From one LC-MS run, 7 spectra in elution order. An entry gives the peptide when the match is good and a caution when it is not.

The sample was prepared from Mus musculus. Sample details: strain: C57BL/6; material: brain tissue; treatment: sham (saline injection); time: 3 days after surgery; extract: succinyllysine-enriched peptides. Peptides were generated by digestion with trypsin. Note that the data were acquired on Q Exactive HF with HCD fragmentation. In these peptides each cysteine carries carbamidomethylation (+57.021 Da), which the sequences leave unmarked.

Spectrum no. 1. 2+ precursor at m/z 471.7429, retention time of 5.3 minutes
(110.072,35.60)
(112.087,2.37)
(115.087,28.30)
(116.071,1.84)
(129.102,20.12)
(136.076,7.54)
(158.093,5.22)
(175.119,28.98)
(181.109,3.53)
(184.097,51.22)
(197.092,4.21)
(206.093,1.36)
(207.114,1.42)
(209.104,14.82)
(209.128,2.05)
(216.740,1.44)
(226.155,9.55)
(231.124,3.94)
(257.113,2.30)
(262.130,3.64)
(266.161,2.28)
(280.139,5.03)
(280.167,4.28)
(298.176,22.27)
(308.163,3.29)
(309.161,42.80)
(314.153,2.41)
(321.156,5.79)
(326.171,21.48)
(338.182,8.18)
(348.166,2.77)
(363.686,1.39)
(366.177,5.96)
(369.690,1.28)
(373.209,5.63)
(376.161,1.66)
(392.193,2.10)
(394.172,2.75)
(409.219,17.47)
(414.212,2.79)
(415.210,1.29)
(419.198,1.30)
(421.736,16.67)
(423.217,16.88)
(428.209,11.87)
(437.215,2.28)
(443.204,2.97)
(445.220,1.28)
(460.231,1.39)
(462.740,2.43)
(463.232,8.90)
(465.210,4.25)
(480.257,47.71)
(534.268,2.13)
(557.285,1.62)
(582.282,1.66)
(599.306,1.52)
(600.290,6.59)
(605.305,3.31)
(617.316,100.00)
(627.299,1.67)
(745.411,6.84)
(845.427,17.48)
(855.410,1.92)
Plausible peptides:
* PK[Succinyl]HAAYR [highly likely]
Formula: C42H63N13O12 | Calculated monoisotopic mass: 941.4719 Da
Fragment assignments:
(110.072,35.60) = immonium H
(112.087,2.37) = immonium R-NH3
(115.087,28.30) = n/a
(116.071,1.84) = n/a
(129.102,20.12) = n/a
(136.076,7.54) = immonium Y
(158.093,5.22) = y1-NH3
(175.119,28.98) = y1
(181.109,3.53) = int HA-CO
(184.097,51.22) = n/a
(197.092,4.21) = n/a
(206.093,1.36) = n/a
(207.114,1.42) = n/a
(209.104,14.82) = int HA
(209.128,2.05) = n/a
(216.740,1.44) = n/a
(226.155,9.55) = n/a
(231.124,3.94) = n/a
(257.113,2.30) = n/a
(262.130,3.64) = n/a
(266.161,2.28) = n/a
(280.139,5.03) = int HAA
(280.167,4.28) = n/a
(298.176,22.27) = a2
(308.163,3.29) = b2-H2O
(309.161,42.80) = y5^2
(314.153,2.41) = n/a
(321.156,5.79) = y2-NH3
(326.171,21.48) = b2
(338.182,8.18) = y2
(348.166,2.77) = n/a
(363.686,1.39) = n/a
(366.177,5.96) = int K[Succinyl]H
(369.690,1.28) = n/a
(373.209,5.63) = n/a
(376.161,1.66) = n/a
(392.193,2.10) = y3-NH3
(394.172,2.75) = n/a
(409.219,17.47) = y3
(414.212,2.79) = n/a
(415.210,1.29) = n/a
(419.198,1.30) = n/a
(421.736,16.67) = n/a
(423.217,16.88) = y6^2
(428.209,11.87) = n/a
(437.215,2.28) = int K[Succinyl]HA
(443.204,2.97) = int HAAY
(445.220,1.28) = b3-H2O
(460.231,1.39) = n/a
(462.740,2.43) = p-H2O^2
(463.232,8.90) = b3
(465.210,4.25) = n/a
(480.257,47.71) = y4
(534.268,2.13) = b4
(557.285,1.62) = n/a
(582.282,1.66) = n/a
(599.306,1.52) = n/a
(600.290,6.59) = y5-NH3
(605.305,3.31) = b5
(617.316,100.00) = y5
(627.299,1.67) = n/a
(745.411,6.84) = n/a
(845.427,17.48) = y6
(855.410,1.92) = n/a

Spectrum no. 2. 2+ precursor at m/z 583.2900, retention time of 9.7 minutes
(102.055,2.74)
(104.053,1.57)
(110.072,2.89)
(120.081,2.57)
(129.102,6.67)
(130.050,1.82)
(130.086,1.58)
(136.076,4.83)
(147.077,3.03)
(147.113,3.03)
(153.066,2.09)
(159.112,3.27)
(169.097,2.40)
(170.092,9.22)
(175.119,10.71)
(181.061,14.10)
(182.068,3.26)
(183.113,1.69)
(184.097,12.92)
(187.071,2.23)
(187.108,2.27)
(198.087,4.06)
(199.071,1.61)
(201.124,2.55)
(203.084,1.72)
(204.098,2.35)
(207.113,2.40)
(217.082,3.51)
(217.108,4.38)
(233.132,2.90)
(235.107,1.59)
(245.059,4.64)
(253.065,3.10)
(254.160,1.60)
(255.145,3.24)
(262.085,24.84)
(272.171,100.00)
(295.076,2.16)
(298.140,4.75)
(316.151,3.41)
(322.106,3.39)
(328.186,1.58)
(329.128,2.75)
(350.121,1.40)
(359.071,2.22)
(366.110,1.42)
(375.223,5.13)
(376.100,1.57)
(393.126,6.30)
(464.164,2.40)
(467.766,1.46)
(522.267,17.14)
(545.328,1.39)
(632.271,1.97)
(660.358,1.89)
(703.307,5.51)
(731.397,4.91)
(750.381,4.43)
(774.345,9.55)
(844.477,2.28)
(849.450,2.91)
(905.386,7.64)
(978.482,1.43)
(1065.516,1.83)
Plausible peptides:
* SSM[Oxidation]IADAVK[Succinyl]K [about even]
Fragment assignments:
(102.055,2.74) = n/a
(104.053,1.57) = immonium M
(110.072,2.89) = n/a
(120.081,2.57) = n/a
(129.102,6.67) = y1-H2O
(130.050,1.82) = n/a
(130.086,1.58) = y1-NH3
(136.076,4.83) = n/a
(147.077,3.03) = a2
(147.113,3.03) = y1
(153.066,2.09) = n/a
(159.112,3.27) = n/a
(169.097,2.40) = n/a
(170.092,9.22) = n/a
(175.119,10.71) = n/a
(181.061,14.10) = n/a
(182.068,3.26) = n/a
(183.113,1.69) = n/a
(184.097,12.92) = n/a
(187.071,2.23) = n/a
(187.108,2.27) = n/a
(198.087,4.06) = n/a
(199.071,1.61) = n/a
(201.124,2.55) = n/a
(203.084,1.72) = n/a
(204.098,2.35) = n/a
(207.113,2.40) = n/a
(217.082,3.51) = n/a
(217.108,4.38) = n/a
(233.132,2.90) = n/a
(235.107,1.59) = n/a
(245.059,4.64) = n/a
(253.065,3.10) = n/a
(254.160,1.60) = n/a
(255.145,3.24) = n/a
(262.085,24.84) = n/a
(272.171,100.00) = n/a
(295.076,2.16) = n/a
(298.140,4.75) = n/a
(316.151,3.41) = n/a
(322.106,3.39) = b3
(328.186,1.58) = n/a
(329.128,2.75) = n/a
(350.121,1.40) = n/a
(359.071,2.22) = n/a
(366.110,1.42) = n/a
(375.223,5.13) = y2
(376.100,1.57) = n/a
(393.126,6.30) = n/a
(464.164,2.40) = n/a
(467.766,1.46) = n/a
(522.267,17.14) = n/a
(545.328,1.39) = y4
(632.271,1.97) = n/a
(660.358,1.89) = y5
(703.307,5.51) = n/a
(731.397,4.91) = y6
(750.381,4.43) = n/a
(774.345,9.55) = n/a
(844.477,2.28) = y7
(849.450,2.91) = n/a
(905.386,7.64) = n/a
(978.482,1.43) = n/a
(1065.516,1.83) = n/a

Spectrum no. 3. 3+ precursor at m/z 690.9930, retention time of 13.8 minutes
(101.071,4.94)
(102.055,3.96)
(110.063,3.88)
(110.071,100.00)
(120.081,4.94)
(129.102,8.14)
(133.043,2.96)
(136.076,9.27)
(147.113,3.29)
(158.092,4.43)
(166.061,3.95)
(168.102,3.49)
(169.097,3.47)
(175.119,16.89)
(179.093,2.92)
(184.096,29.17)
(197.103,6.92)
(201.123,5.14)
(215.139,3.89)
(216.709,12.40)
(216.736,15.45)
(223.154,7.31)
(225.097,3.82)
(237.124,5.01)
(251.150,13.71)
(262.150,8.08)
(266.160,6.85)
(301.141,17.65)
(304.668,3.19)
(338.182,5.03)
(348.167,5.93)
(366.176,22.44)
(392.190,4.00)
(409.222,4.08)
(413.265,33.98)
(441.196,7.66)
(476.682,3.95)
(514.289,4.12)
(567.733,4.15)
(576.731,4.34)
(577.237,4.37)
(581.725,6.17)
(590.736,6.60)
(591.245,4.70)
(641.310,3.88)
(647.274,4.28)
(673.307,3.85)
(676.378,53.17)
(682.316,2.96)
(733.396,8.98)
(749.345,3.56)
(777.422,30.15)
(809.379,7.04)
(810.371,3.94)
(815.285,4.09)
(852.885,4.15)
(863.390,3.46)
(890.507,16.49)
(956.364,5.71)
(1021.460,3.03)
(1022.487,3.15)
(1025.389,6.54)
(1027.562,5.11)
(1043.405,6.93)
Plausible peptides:
* K[Succinyl]HNNCMASHLTPAVYAR as its M+1 isotope [highly likely]
Formula: C87H136N28O27S2 | Calculated monoisotopic mass: 2068.9571 Da
Fragment assignments:
(101.071,4.94) = n/a
(102.055,3.96) = n/a
(110.063,3.88) = n/a
(110.071,100.00) = immonium H
(120.081,4.94) = n/a
(129.102,8.14) = n/a
(133.043,2.96) = immonium C(cam)
(136.076,9.27) = immonium Y
(147.113,3.29) = n/a
(158.092,4.43) = y1-NH3
(166.061,3.95) = n/a
(168.102,3.49) = n/a
(169.097,3.47) = int PA
(175.119,16.89) = y1
(179.093,2.92) = n/a
(184.096,29.17) = n/a
(197.103,6.92) = int SH-CO
(201.123,5.14) = a1
(215.139,3.89) = int LT
(216.709,12.40) = n/a
(216.736,15.45) = n/a
(223.154,7.31) = int HL-CO
(225.097,3.82) = int SH
(237.124,5.01) = n/a
(251.150,13.71) = int HL
(262.150,8.08) = n/a
(266.160,6.85) = n/a
(301.141,17.65) = n/a
(304.668,3.19) = n/a
(338.182,5.03) = a2
(348.167,5.93) = b2-H2O
(366.176,22.44) = b2
(392.190,4.00) = y3-NH3
(409.222,4.08) = y3
(413.265,33.98) = n/a
(441.196,7.66) = n/a
(476.682,3.95) = n/a
(514.289,4.12) = y9^2
(567.733,4.15) = n/a
(576.731,4.34) = n/a
(577.237,4.37) = b4-NH3
(581.725,6.17) = b9-H2O^2
(590.736,6.60) = b9^2
(591.245,4.70) = n/a
(641.310,3.88) = n/a
(647.274,4.28) = b10^2
(673.307,3.85) = n/a
(676.378,53.17) = y6
(682.316,2.96) = n/a
(733.396,8.98) = n/a
(749.345,3.56) = n/a
(777.422,30.15) = y7
(809.379,7.04) = n/a
(810.371,3.94) = n/a
(815.285,4.09) = n/a
(852.885,4.15) = y15^2
(863.390,3.46) = n/a
(890.507,16.49) = y8
(956.364,5.71) = b7
(1021.460,3.03) = n/a
(1022.487,3.15) = n/a
(1025.389,6.54) = b8-H2O
(1027.562,5.11) = y9
(1043.405,6.93) = b8

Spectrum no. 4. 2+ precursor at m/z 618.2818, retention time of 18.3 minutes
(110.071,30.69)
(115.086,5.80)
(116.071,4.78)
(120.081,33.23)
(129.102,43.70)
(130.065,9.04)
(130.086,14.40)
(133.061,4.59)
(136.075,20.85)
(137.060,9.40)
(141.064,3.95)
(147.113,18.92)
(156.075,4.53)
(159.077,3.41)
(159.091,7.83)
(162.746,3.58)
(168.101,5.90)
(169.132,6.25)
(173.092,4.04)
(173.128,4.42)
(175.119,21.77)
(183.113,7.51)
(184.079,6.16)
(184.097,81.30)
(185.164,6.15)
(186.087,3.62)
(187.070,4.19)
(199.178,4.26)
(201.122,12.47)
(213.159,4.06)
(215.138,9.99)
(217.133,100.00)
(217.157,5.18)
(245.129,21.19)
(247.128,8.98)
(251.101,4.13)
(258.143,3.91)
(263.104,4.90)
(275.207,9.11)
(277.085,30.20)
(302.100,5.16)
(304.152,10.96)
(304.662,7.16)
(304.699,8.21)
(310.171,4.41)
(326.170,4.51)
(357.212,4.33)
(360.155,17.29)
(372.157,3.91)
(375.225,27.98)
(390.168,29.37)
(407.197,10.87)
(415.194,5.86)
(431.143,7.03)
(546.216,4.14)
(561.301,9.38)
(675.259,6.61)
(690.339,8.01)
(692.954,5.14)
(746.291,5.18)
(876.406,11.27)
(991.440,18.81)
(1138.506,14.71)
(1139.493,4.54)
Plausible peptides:
* PFDGEEWK[Succinyl]K [highly likely]
Formula: C57H78N12O19 | Calculated monoisotopic mass: 1234.5506 Da
Fragment assignments:
(110.071,30.69) = n/a
(115.086,5.80) = n/a
(116.071,4.78) = n/a
(120.081,33.23) = immonium F
(129.102,43.70) = y1-H2O
(130.065,9.04) = n/a
(130.086,14.40) = y1-NH3
(133.061,4.59) = n/a
(136.075,20.85) = n/a
(137.060,9.40) = n/a
(141.064,3.95) = n/a
(147.113,18.92) = y1
(156.075,4.53) = n/a
(159.077,3.41) = n/a
(159.091,7.83) = immonium W
(162.746,3.58) = n/a
(168.101,5.90) = n/a
(169.132,6.25) = n/a
(173.092,4.04) = n/a
(173.128,4.42) = n/a
(175.119,21.77) = n/a
(183.113,7.51) = n/a
(184.079,6.16) = n/a
(184.097,81.30) = n/a
(185.164,6.15) = n/a
(186.087,3.62) = n/a
(187.070,4.19) = n/a
(199.178,4.26) = n/a
(201.122,12.47) = n/a
(213.159,4.06) = n/a
(215.138,9.99) = n/a
(217.133,100.00) = a2
(217.157,5.18) = n/a
(245.129,21.19) = b2
(247.128,8.98) = n/a
(251.101,4.13) = n/a
(258.143,3.91) = n/a
(263.104,4.90) = n/a
(275.207,9.11) = n/a
(277.085,30.20) = n/a
(302.100,5.16) = int DGE
(304.152,10.96) = n/a
(304.662,7.16) = n/a
(304.699,8.21) = n/a
(310.171,4.41) = n/a
(326.170,4.51) = n/a
(357.212,4.33) = y2-H2O
(360.155,17.29) = b3
(372.157,3.91) = n/a
(375.225,27.98) = y2
(390.168,29.37) = n/a
(407.197,10.87) = n/a
(415.194,5.86) = n/a
(431.143,7.03) = int DGEE
(546.216,4.14) = b5
(561.301,9.38) = y3
(675.259,6.61) = b6
(690.339,8.01) = y4
(692.954,5.14) = n/a
(746.291,5.18) = n/a
(876.406,11.27) = y6
(991.440,18.81) = y7
(1138.506,14.71) = y8
(1139.493,4.54) = n/a

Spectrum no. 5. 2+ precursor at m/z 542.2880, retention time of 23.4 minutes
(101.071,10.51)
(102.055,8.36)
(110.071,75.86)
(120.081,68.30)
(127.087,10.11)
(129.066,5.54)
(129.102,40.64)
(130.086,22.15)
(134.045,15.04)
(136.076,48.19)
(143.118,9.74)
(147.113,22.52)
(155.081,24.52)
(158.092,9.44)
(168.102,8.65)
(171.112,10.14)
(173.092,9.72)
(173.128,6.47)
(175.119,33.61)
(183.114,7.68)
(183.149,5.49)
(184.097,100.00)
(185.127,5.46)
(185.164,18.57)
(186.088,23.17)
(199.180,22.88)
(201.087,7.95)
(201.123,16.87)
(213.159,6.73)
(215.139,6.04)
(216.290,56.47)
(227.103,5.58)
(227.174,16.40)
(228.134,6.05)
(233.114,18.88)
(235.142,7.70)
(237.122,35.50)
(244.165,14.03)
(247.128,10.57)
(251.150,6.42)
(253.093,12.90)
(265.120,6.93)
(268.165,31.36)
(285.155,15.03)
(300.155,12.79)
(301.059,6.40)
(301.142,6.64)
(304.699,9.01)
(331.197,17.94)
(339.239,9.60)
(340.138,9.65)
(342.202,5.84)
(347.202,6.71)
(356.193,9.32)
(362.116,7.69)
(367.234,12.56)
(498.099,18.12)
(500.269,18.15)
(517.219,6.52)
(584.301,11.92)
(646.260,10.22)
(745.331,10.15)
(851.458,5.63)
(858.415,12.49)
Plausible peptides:
* ANVAK[Succinyl]PGLVD [about even]
Fragment assignments:
(101.071,10.51) = n/a
(102.055,8.36) = n/a
(110.071,75.86) = n/a
(120.081,68.30) = n/a
(127.087,10.11) = n/a
(129.066,5.54) = n/a
(129.102,40.64) = n/a
(130.086,22.15) = n/a
(134.045,15.04) = y1
(136.076,48.19) = n/a
(143.118,9.74) = n/a
(147.113,22.52) = n/a
(155.081,24.52) = n/a
(158.092,9.44) = a2
(168.102,8.65) = n/a
(171.112,10.14) = n/a
(173.092,9.72) = n/a
(173.128,6.47) = n/a
(175.119,33.61) = n/a
(183.114,7.68) = n/a
(183.149,5.49) = n/a
(184.097,100.00) = n/a
(185.127,5.46) = n/a
(185.164,18.57) = n/a
(186.088,23.17) = b2
(199.180,22.88) = n/a
(201.087,7.95) = n/a
(201.123,16.87) = n/a
(213.159,6.73) = n/a
(215.139,6.04) = n/a
(216.290,56.47) = n/a
(227.103,5.58) = n/a
(227.174,16.40) = n/a
(228.134,6.05) = n/a
(233.114,18.88) = y2
(235.142,7.70) = n/a
(237.122,35.50) = n/a
(244.165,14.03) = n/a
(247.128,10.57) = n/a
(251.150,6.42) = n/a
(253.093,12.90) = n/a
(265.120,6.93) = n/a
(268.165,31.36) = n/a
(285.155,15.03) = b3
(300.155,12.79) = n/a
(301.059,6.40) = n/a
(301.142,6.64) = n/a
(304.699,9.01) = n/a
(331.197,17.94) = n/a
(339.239,9.60) = n/a
(340.138,9.65) = n/a
(342.202,5.84) = n/a
(347.202,6.71) = n/a
(356.193,9.32) = b4
(362.116,7.69) = n/a
(367.234,12.56) = n/a
(498.099,18.12) = n/a
(500.269,18.15) = y5
(517.219,6.52) = n/a
(584.301,11.92) = b5
(646.260,10.22) = n/a
(745.331,10.15) = n/a
(851.458,5.63) = b8
(858.415,12.49) = n/a

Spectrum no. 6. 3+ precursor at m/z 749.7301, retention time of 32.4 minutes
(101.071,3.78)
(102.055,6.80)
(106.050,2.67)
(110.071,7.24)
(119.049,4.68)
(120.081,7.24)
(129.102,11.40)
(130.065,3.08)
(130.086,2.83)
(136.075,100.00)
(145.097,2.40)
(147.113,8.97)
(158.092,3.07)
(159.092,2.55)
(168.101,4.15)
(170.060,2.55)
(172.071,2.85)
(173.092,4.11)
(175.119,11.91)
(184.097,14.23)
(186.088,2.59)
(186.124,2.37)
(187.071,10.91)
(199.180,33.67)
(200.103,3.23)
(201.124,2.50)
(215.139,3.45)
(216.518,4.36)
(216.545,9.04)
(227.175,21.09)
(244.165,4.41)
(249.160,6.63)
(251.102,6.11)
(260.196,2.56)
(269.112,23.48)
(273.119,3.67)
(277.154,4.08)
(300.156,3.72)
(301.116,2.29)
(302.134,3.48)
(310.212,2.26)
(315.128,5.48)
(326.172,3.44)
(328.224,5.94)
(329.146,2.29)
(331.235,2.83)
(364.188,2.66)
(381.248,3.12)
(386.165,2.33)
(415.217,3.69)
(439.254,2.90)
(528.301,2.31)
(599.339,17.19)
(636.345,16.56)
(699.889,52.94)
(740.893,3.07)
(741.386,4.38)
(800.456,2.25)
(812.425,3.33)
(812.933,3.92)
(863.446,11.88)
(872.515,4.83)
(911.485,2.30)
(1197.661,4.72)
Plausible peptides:
* IITAESGKPLK[Succinyl]EAQGEILYS [less likely]
Fragment assignments:
(101.071,3.78) = immonium Q
(102.055,6.80) = immonium E
(106.050,2.67) = y1
(110.071,7.24) = n/a
(119.049,4.68) = n/a
(120.081,7.24) = n/a
(129.102,11.40) = n/a
(130.065,3.08) = n/a
(130.086,2.83) = n/a
(136.075,100.00) = immonium Y
(145.097,2.40) = n/a
(147.113,8.97) = n/a
(158.092,3.07) = n/a
(159.092,2.55) = n/a
(168.101,4.15) = n/a
(170.060,2.55) = n/a
(172.071,2.85) = n/a
(173.092,4.11) = n/a
(175.119,11.91) = n/a
(184.097,14.23) = n/a
(186.088,2.59) = n/a
(186.124,2.37) = n/a
(187.071,10.91) = n/a
(199.180,33.67) = a2
(200.103,3.23) = n/a
(201.124,2.50) = n/a
(215.139,3.45) = n/a
(216.518,4.36) = n/a
(216.545,9.04) = n/a
(227.175,21.09) = b2
(244.165,4.41) = n/a
(249.160,6.63) = n/a
(251.102,6.11) = y2-H2O
(260.196,2.56) = n/a
(269.112,23.48) = y2
(273.119,3.67) = n/a
(277.154,4.08) = n/a
(300.156,3.72) = int GEI
(301.116,2.29) = n/a
(302.134,3.48) = int TAE
(310.212,2.26) = b3-H2O
(315.128,5.48) = int QGE
(326.172,3.44) = n/a
(328.224,5.94) = b3
(329.146,2.29) = int EAQ
(331.235,2.83) = n/a
(364.188,2.66) = y3-H2O
(381.248,3.12) = b4-H2O
(386.165,2.33) = int EAQG
(415.217,3.69) = int ITAE
(439.254,2.90) = int PLK[Succinyl]
(528.301,2.31) = b5
(599.339,17.19) = n/a
(636.345,16.56) = n/a
(699.889,52.94) = n/a
(740.893,3.07) = n/a
(741.386,4.38) = n/a
(800.456,2.25) = b8
(812.425,3.33) = b15^2
(812.933,3.92) = b15^2 isotope
(863.446,11.88) = n/a
(872.515,4.83) = n/a
(911.485,2.30) = n/a
(1197.661,4.72) = n/a

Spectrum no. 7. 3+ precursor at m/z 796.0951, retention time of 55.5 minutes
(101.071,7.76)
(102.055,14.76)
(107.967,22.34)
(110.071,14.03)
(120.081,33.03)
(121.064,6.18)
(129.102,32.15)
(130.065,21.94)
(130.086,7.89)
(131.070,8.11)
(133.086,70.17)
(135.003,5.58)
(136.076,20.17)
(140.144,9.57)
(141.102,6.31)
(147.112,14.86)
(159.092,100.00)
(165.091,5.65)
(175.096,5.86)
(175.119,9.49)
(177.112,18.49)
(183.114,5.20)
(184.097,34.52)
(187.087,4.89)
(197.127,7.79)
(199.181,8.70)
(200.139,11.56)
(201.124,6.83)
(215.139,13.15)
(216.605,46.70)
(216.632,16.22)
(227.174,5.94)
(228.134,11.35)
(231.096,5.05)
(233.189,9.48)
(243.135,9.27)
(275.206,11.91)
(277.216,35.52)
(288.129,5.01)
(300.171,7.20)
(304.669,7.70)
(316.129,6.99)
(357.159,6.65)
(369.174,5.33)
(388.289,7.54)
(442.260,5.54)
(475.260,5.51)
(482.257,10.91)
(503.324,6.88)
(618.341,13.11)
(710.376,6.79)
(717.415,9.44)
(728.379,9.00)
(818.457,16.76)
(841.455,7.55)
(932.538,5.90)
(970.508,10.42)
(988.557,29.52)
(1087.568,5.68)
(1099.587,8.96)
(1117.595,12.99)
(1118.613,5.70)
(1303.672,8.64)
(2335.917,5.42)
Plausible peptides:
* K[Succinyl]N[Deamidated]GLTLIELWEGLTVDDIKK [highly likely]
Formula: C108H176N24O36 | Calculated monoisotopic mass: 2385.2679 Da
Fragment assignments:
(101.071,7.76) = n/a
(102.055,14.76) = immonium E
(107.967,22.34) = n/a
(110.071,14.03) = n/a
(120.081,33.03) = n/a
(121.064,6.18) = n/a
(129.102,32.15) = y1-H2O
(130.065,21.94) = n/a
(130.086,7.89) = y1-NH3
(131.070,8.11) = n/a
(133.086,70.17) = n/a
(135.003,5.58) = n/a
(136.076,20.17) = n/a
(140.144,9.57) = n/a
(141.102,6.31) = n/a
(147.112,14.86) = y1
(159.092,100.00) = immonium W
(165.091,5.65) = n/a
(175.096,5.86) = n/a
(175.119,9.49) = n/a
(177.112,18.49) = n/a
(183.114,5.20) = n/a
(184.097,34.52) = n/a
(187.087,4.89) = n/a
(197.127,7.79) = n/a
(199.181,8.70) = n/a
(200.139,11.56) = n/a
(201.124,6.83) = a1
(215.139,13.15) = n/a
(216.605,46.70) = n/a
(216.632,16.22) = n/a
(227.174,5.94) = n/a
(228.134,11.35) = n/a
(231.096,5.05) = n/a
(233.189,9.48) = n/a
(243.135,9.27) = n/a
(275.206,11.91) = y2
(277.216,35.52) = n/a
(288.129,5.01) = n/a
(300.171,7.20) = n/a
(304.669,7.70) = n/a
(316.129,6.99) = n/a
(357.159,6.65) = n/a
(369.174,5.33) = n/a
(388.289,7.54) = y3
(442.260,5.54) = n/a
(475.260,5.51) = n/a
(482.257,10.91) = n/a
(503.324,6.88) = y4
(618.341,13.11) = y5
(710.376,6.79) = b6-H2O
(717.415,9.44) = y6
(728.379,9.00) = b6
(818.457,16.76) = y7
(841.455,7.55) = b7
(932.538,5.90) = n/a
(970.508,10.42) = b8
(988.557,29.52) = y9
(1087.568,5.68) = n/a
(1099.587,8.96) = y10-H2O
(1117.595,12.99) = y10
(1118.613,5.70) = n/a
(1303.672,8.64) = y11
(2335.917,5.42) = n/a